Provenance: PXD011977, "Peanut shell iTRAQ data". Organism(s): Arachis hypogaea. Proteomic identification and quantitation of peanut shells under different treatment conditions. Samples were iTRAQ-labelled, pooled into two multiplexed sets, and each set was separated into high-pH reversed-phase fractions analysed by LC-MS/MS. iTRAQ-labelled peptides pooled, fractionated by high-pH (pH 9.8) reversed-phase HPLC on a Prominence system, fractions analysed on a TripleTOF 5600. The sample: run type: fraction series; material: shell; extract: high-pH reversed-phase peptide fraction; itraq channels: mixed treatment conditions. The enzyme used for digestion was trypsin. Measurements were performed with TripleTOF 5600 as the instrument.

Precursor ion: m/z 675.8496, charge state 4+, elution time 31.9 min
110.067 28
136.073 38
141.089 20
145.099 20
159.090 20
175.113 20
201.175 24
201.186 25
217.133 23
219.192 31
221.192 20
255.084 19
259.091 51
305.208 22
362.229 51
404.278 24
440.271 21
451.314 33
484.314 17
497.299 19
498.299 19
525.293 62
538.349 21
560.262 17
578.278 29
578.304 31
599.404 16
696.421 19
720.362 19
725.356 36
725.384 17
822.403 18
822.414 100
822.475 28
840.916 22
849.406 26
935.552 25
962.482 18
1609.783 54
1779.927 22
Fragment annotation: 822.414 y7 | 525.293 b2 | 1609.783 b12 | 362.229 b1 | 136.073 imm Y | 725.356 y6 | 578.278 y5 | 822.475 b5 | 935.552 b6 | 840.916 b13^2 | 497.299 a2
Peptide call: [iTRAQ8plex]-GYPSLIYSGDHDAVVPFSSTQR 90%
Calculated monoisotopic mass: 2699.3498 Da
Mass error: +7.2 ppm
Intensity explained: 41%
Bonds covered: 9 of 21
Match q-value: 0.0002
Precursor neutral mass: 2699.369 Da
Order not fixed by the main ion series: P3-L5, Y7-D12, S18-R22